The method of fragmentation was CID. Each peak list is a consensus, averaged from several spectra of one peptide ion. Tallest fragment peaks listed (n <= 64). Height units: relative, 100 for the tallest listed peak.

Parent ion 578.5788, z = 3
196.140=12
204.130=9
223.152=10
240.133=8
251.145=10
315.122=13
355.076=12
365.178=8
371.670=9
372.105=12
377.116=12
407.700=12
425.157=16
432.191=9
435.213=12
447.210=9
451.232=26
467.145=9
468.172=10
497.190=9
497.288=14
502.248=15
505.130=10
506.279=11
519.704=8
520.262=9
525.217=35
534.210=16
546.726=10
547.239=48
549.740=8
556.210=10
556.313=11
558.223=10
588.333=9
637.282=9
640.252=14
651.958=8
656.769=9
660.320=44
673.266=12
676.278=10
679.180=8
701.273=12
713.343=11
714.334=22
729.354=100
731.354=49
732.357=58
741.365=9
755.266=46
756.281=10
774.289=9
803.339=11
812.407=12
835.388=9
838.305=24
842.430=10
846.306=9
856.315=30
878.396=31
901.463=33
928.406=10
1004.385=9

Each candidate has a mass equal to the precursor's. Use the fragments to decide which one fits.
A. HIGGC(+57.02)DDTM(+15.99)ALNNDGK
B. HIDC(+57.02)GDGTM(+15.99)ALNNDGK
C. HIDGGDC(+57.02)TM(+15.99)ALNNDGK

Best fit: A
The b and y ion matches total 10 for A, 8 for B and 8 for C.

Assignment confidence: 0.99
Matched peaks: 204.13 [y2] | 223.15 [a2] | 251.15 [b2] | 525.22 [b5] | 547.24 [y5] | 640.25 [b6] | 660.32 [y6] | 713.34 [y7-H2O] | 714.33 [y7-NH3] | 731.35 [y7] | 755.27 [b7] | 756.28 [b7 iso1] | 838.31 [b8-H2O] | 856.32 [b8] | 878.40 [y8]